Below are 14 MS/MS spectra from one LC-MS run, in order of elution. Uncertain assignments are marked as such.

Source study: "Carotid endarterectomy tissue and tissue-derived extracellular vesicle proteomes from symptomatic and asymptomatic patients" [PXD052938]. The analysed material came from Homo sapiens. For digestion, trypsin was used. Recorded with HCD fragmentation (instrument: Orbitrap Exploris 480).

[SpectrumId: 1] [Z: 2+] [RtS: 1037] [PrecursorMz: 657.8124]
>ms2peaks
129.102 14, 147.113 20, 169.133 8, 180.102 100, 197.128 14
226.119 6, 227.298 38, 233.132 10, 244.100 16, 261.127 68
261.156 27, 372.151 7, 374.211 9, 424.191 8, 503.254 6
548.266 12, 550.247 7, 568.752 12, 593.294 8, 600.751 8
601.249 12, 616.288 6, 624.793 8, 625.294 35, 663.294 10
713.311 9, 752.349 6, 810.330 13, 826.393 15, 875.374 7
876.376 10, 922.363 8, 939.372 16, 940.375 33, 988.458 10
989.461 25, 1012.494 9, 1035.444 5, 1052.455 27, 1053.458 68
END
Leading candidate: SSQSVLYSSN[Deamidated]NK (85%); another sequence or form (15%)
Peak assignments: {"129.102": "y1-H2O", "147.113": "y1", "261.156": "y2", "372.151": "b4-H2O", "550.247": "y5", "713.311": "y6", "826.393": "y7", "1012.494": "y9"}

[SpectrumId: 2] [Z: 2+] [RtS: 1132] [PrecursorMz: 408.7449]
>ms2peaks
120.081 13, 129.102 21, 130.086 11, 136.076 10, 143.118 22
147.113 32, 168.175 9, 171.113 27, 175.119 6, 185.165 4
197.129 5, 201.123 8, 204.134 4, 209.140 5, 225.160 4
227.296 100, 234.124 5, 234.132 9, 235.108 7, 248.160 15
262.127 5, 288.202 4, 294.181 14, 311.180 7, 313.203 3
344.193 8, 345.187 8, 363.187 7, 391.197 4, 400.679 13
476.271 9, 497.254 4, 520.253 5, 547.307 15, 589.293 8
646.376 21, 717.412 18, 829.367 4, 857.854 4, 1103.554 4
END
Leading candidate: VAVALDTK (99%)
Peak assignments: {"129.102": "y1-H2O", "130.086": "y1-NH3", "143.118": "a2", "147.113": "y1", "171.113": "b2", "248.160": "y2", "363.187": "y3", "476.271": "y4", "547.307": "y5", "646.376": "y6", "717.412": "y7"}

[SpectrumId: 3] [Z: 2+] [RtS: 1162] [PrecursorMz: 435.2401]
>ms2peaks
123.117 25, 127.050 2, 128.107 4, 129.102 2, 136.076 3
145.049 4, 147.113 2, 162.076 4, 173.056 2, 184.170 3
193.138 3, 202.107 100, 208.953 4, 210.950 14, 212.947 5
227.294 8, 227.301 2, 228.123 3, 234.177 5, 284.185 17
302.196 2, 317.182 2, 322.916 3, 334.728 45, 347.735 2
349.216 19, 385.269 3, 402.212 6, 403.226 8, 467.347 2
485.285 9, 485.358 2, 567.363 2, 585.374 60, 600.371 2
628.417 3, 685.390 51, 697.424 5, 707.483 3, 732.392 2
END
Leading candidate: GDPGLIGP[Oxidation]K (35%); another sequence or form (65%)
Peak assignments: {"129.102": "y1-H2O", "147.113": "y1", "173.056": "b2", "317.182": "y3", "349.216": "y7 2+", "600.371": "y6", "697.424": "y7"}

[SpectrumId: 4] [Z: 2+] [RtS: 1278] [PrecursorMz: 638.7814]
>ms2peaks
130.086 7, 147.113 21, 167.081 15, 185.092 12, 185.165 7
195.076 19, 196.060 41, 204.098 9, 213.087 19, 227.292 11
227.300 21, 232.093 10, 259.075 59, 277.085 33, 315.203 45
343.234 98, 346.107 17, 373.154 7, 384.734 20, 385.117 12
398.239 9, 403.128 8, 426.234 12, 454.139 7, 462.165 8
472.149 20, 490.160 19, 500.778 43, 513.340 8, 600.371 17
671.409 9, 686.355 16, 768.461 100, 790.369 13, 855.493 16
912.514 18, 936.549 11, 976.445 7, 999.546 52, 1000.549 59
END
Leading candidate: DGGAWGTEQREA (60%); another sequence or form (40%)
Peak assignments: {"790.369": "y7", "976.445": "y8"}

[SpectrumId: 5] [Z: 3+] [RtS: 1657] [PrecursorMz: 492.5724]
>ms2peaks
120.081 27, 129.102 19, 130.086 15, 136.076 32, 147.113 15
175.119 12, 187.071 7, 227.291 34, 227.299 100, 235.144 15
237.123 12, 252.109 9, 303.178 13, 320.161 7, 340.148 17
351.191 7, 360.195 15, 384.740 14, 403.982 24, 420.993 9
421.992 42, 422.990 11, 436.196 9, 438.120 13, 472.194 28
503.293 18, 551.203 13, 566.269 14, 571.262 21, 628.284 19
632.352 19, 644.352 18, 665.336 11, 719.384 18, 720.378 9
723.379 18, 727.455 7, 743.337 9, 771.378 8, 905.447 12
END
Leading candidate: HNYGVGES[Dehydrated]FTVQR (35%); HNYGVGESFT[Dehydrated]VQR (30%); another sequence or form (35%)
The peaks do not settle the modification site.
Peak assignments (top candidate): {"120.081": "F immonium", "136.076": "Y immonium", "175.119": "y1", "252.109": "b2", "303.178": "y2", "320.161": "internal YGV", "351.191": "y6-H2O 2+", "360.195": "y6 2+", "472.194": "b4", "503.293": "y4", "571.262": "b5", "628.284": "b6", "632.352": "y5-H2O", "719.384": "y6", "905.447": "y8"}

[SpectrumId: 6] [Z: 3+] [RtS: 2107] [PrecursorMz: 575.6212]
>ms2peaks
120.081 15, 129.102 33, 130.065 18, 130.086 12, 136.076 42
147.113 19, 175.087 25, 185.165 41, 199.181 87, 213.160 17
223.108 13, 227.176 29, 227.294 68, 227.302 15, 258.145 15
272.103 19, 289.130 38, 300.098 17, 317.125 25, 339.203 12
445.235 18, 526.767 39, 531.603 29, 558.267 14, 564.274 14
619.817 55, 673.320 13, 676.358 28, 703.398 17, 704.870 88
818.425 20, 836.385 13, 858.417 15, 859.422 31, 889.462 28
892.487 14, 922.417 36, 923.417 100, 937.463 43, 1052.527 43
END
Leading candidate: NW[Oxidation]GLSVYADKPETTK (75%); another sequence or form (25%)
Peak assignments: {"129.102": "y1-H2O", "130.086": "y1-NH3", "136.076": "Y immonium", "147.113": "y1", "258.145": "internal GLS", "289.130": "a2", "300.098": "b2-NH3", "317.125": "b2", "445.235": "y8 2+", "526.767": "y9 2+", "619.817": "y11 2+", "676.358": "y12 2+", "703.398": "y6", "704.870": "y13 2+", "818.425": "y7", "889.462": "y8", "1052.527": "y9"}

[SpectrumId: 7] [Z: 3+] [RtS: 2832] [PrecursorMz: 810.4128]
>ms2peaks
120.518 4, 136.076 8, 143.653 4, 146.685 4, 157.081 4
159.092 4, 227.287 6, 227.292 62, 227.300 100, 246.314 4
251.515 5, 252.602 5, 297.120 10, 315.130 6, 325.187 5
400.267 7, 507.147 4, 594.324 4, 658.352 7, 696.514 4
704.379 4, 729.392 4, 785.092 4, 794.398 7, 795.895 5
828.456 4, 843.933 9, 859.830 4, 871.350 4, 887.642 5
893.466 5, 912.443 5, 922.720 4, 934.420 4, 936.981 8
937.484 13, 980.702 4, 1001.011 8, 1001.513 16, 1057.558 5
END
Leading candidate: EGQIQSVVTYDLALDSGRPHSR with an M+1 precursor (90%)
Peak assignments: {"136.076": "Y immonium", "297.120": "b3-H2O", "315.130": "b3", "794.398": "y14 2+", "843.933": "y15 2+", "893.466": "y16 2+", "936.981": "y17 2+", "937.484": "y17 2+ M+1", "1001.011": "y18 2+", "1001.513": "y18 2+ M+1", "1057.558": "y19 2+"}

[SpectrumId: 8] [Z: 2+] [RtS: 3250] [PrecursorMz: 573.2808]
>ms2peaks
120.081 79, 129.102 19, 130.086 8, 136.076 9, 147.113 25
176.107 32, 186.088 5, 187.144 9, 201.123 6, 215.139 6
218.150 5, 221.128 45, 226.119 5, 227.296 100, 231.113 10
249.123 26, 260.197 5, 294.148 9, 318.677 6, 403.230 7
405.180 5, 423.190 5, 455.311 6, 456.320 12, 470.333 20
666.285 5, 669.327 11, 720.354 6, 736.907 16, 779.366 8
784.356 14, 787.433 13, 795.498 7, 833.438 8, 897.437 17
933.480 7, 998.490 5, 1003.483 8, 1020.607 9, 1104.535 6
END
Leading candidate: FTIDFVEM[Oxidation]K (99%)
Peak assignments: {"120.081": "F immonium", "129.102": "y1-H2O", "130.086": "y1-NH3", "147.113": "y1", "187.144": "internal TI-CO", "215.139": "internal TI", "221.128": "a2", "231.113": "b2-H2O", "249.123": "b2", "294.148": "y2", "405.180": "y3-H2O", "423.190": "y3", "669.327": "y5", "720.354": "y6-CH4SO", "784.356": "y6", "833.438": "y7-CH4SO", "897.437": "y7", "998.490": "y8"}

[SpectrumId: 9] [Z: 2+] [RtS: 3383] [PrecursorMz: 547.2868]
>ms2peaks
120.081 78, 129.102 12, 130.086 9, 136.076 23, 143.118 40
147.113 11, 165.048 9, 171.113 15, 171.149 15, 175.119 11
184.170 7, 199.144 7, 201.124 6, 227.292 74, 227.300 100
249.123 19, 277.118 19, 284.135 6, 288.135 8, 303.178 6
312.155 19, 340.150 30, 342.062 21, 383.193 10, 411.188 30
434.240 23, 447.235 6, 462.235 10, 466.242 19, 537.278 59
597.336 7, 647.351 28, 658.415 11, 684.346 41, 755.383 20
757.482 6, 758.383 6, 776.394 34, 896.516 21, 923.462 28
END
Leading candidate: GLFEVNPW[Trp->Kynurenin]K (90%)
Peak assignments: {"120.081": "F immonium", "129.102": "y1-H2O", "130.086": "y1-NH3", "143.118": "a2", "147.113": "y1", "171.113": "b2", "434.240": "y3", "462.235": "y7 2+", "647.351": "y5", "758.383": "y6-H2O", "776.394": "y6", "923.462": "y7"}

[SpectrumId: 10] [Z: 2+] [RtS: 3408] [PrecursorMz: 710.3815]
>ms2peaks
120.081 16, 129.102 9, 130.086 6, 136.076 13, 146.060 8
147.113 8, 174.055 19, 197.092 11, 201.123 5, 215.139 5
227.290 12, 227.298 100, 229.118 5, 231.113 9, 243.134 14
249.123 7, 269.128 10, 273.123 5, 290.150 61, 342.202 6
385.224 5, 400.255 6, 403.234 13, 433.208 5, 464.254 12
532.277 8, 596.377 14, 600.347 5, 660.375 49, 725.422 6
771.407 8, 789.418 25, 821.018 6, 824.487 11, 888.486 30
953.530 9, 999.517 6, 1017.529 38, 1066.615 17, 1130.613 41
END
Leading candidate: VW[Trp->Kynurenin]LEVEPVGM[Oxidation]LK (85%); another sequence or form (15%)
Peak assignments: {"129.102": "y1-H2O", "130.086": "y1-NH3", "147.113": "y1", "201.123": "internal EV-CO", "215.139": "internal LE-CO", "229.118": "internal EV", "243.134": "internal LE", "290.150": "b2", "342.202": "internal LEV", "385.224": "b3-H2O", "400.255": "y4-CH4SO", "403.234": "b3", "433.208": "internal W[Trp->Kynurenin]LE", "464.254": "y4", "532.277": "b4", "596.377": "y6-CH4SO", "660.375": "y6", "725.422": "y7-CH4SO", "771.407": "y7-H2O", "789.418": "y7", "824.487": "y8-CH4SO", "888.486": "y8", "953.530": "y9-CH4SO", "999.517": "y9-H2O", "1017.529": "y9", "1066.615": "y10-CH4SO", "1130.613": "y10"}

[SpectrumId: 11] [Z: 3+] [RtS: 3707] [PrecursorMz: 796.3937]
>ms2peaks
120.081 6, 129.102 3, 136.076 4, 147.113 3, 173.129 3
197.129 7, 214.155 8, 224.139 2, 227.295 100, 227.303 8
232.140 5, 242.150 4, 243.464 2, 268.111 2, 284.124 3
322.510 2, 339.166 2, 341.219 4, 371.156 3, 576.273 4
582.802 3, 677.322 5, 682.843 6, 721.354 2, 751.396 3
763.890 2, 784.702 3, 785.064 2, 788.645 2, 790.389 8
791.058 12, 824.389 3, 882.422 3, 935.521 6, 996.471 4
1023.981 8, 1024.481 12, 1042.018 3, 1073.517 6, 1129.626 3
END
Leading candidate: QLVGPESIAHIGDVM[Oxidation]FTGTADGR (85%); another sequence or form (15%)
Peak assignments: {"120.081": "F immonium", "214.155": "a2", "224.139": "b2-H2O", "232.140": "y2", "242.150": "b2", "284.124": "internal GPE", "339.166": "y7 2+", "341.219": "b3", "371.156": "internal GPES", "576.273": "y6", "677.322": "y7", "790.389": "p-H2O 3+", "824.389": "y8", "882.422": "y17 2+", "1023.981": "y20 2+", "1024.481": "y20 2+ M+1", "1073.517": "y21 2+"}

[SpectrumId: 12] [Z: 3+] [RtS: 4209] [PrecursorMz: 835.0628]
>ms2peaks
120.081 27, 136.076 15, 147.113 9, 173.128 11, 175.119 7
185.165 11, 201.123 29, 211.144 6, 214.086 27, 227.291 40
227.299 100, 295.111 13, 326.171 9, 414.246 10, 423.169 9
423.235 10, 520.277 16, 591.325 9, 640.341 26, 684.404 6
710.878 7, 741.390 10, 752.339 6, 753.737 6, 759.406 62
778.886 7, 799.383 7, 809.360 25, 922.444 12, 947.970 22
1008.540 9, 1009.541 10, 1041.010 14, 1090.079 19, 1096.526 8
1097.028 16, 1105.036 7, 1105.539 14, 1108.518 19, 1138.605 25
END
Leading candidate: FM[Oxidation]QWGQLLDHDLDFTPEPAAR (90%)
Peak assignments: {"120.081": "F immonium", "175.119": "y1", "295.111": "b2", "414.246": "y4", "423.169": "b3", "640.341": "y6", "741.390": "y7", "947.970": "y17 2+", "1041.010": "y18 2+", "1096.526": "y19-NH3 2+", "1097.028": "y19-NH3 2+ M+1", "1105.036": "y19 2+", "1105.539": "y19 2+ M+1"}

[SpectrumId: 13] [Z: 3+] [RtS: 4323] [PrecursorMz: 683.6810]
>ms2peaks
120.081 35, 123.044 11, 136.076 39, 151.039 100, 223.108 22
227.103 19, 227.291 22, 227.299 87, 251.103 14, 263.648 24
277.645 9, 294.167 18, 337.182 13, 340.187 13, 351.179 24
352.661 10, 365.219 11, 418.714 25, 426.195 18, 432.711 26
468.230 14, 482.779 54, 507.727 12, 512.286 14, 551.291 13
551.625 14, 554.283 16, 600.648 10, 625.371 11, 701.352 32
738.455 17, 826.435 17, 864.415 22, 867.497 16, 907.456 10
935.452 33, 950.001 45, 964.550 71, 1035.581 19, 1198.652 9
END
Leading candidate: unknown

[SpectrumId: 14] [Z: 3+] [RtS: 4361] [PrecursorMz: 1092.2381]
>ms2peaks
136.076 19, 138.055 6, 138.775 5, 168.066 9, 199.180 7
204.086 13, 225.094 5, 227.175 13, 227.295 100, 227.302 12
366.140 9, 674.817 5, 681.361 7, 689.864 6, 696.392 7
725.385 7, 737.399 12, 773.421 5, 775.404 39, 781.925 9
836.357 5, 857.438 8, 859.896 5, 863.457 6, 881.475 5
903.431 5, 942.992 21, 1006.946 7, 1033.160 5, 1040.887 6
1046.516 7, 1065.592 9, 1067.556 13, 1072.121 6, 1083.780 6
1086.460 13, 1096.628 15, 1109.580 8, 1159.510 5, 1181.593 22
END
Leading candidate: LLLSEVDSHPLSSLAYPTAVNWNAYATTIK (90%)
Peak assignments: {"136.076": "Y immonium", "199.180": "a2", "227.175": "b2", "689.864": "b13 2+", "696.392": "y6", "737.399": "b14-H2O 2+", "775.404": "y14 2+", "781.925": "b15 2+", "863.457": "b16 2+", "881.475": "y8", "1067.556": "y9", "1181.593": "y10"}